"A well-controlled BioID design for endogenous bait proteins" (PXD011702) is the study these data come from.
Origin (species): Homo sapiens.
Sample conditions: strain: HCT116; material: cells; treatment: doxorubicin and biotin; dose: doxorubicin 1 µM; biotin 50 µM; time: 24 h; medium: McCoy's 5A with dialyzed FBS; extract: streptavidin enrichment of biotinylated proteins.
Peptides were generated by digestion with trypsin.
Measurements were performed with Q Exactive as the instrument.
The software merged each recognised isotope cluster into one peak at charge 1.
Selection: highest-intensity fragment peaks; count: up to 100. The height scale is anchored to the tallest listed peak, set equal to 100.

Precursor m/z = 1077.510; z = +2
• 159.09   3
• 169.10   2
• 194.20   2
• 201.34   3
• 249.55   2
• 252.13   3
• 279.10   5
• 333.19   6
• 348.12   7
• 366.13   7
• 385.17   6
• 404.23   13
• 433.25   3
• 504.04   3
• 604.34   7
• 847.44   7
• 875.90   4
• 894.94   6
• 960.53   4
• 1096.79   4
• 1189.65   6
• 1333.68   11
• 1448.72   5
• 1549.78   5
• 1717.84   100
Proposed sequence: YDSAPATDGSGTALGWTVAWK [99%]
PTMs: none
Molecular formula: C97H140N24O32
Calculated monoisotopic mass: 2153.0065 Da
Bonds covered: 12 of 20
Protein: Streptavidin (P22629)
Position in protein: 84-104
Observed mass: 2153.005 Da
Assigned peaks:
159.09,immonium W
169.10,internal AP
279.10,b2
333.19,y2
348.12,b3-H2O
366.13,b3
385.17,internal PATD
404.23,y3
604.34,y5
847.44,y7
894.94,y18++
960.53,y8
1189.65,y11
1333.68,y13
1448.72,y14
1549.78,y15
1717.84,y17